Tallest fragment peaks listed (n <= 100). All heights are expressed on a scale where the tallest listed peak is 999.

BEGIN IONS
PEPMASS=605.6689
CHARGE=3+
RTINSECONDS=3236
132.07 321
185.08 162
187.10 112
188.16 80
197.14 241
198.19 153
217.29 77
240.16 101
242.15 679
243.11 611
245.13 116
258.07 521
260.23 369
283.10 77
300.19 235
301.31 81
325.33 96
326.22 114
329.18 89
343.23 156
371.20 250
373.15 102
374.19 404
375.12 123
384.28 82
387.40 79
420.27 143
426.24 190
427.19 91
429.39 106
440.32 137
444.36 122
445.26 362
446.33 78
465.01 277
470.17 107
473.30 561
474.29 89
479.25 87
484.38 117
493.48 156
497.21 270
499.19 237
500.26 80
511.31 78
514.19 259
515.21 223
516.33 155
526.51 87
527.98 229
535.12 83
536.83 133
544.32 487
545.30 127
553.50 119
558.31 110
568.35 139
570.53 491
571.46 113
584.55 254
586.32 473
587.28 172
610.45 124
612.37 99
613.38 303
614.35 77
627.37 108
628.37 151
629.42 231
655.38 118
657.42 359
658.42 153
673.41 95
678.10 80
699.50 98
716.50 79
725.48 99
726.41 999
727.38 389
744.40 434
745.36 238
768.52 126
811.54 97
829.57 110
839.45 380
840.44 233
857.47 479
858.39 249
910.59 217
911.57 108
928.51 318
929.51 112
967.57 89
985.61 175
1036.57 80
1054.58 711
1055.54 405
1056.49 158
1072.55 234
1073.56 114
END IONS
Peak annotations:
  132.07 y1
  242.15 y2-H2O
  260.23 y2
  426.24 y4-H2O
  444.36 y4
  445.26 b4
  446.33 b4 13C
  465.01 b9²⁺
  493.48 b10²⁺
  536.83 b11²⁺
  544.32 b5
  545.30 b5 13C
  612.37 y6-H2O
  613.38 y6-NH3
  614.35 y6-NH3 13C
  657.42 b6
  658.42 b6 13C
  716.50 a7
  725.48 y7-H2O
  726.41 b7-H2O or y7-NH3
  744.40 b7
  745.36 b7 13C
  839.45 b8-H2O
  840.44 b8-H2O 13C
  857.47 b8
  858.39 b8 13C
  928.51 b9
  929.51 b9 13C
  967.57 b10-H2O
  985.61 b10
  1054.58 b11-H2O or y11-NH3
  1072.55 b11
  1073.56 b11 13C
Likeliest peptide: APFEVLSLAGSIADALQI (confidence 0.99)
Elemental formula: C83H135N19O26; Mass error: +1.3 ppm; Intensity explained: 44%; Cleavages seen: 11 of 17; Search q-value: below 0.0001

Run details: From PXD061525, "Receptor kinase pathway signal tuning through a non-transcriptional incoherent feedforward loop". This sample is of Arabidopsis thaliana origin. Peptides were generated by digestion with trypsin. Instrument = Orbitrap Fusion. Low-resolution MS/MS; allow 0.5 m/z on fragment masses.